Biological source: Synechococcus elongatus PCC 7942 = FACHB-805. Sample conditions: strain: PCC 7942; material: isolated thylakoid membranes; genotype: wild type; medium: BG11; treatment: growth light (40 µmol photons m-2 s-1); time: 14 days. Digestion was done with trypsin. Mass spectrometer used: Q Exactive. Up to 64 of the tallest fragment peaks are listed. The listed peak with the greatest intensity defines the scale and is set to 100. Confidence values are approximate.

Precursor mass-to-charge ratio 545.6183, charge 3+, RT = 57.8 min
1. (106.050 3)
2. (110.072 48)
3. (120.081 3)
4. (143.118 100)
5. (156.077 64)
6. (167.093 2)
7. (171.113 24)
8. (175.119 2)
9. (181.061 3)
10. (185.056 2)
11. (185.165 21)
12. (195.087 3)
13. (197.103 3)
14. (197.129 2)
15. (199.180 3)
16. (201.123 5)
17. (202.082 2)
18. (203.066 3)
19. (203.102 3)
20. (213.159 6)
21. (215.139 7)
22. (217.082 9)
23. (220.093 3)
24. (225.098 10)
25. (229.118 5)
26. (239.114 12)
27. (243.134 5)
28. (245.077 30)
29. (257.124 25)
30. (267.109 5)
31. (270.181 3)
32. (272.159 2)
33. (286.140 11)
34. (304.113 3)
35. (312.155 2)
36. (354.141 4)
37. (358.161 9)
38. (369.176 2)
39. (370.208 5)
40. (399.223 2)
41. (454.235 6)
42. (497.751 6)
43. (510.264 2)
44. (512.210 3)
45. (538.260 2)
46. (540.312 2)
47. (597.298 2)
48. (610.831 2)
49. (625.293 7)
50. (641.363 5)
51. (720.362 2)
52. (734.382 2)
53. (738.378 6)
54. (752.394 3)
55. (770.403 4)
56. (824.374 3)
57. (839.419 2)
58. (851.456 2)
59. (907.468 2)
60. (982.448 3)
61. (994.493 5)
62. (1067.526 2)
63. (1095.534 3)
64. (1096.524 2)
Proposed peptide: GLDELISHETGIITH (99%)
Elemental formula: C71H115N19O25; Calculated mass: 1633.8312 Da; Error: +1.2 ppm; Protein's organism: Synechococcus elongatus; Cleavage: one end was not made by the enzyme; Order taken from the database: G1-L2, L5-S7, G11-I12
Ion assignments:
143.118  a2
156.077  y1
110.072  immonium H
245.077  internal DE
257.124  y2
171.113  b2
239.114  y2-H2O
286.140  b3
225.098  internal SH
217.082  internal DE-CO
358.161  internal LDE
215.139  internal IT
454.235  y8(2+)
497.751  b9(2+)
994.493  b9
229.118  internal LD
370.208  y3
201.123  internal IS
243.134  internal EL
267.109  internal HE
354.141  internal SHE
770.403  y7
1095.534  b10
752.394  y7-H2O
197.103  internal SH-CO
907.468  y8
197.129  internal IT-H2O
272.159  internal TGI
540.312  y5
610.831  y11(2+)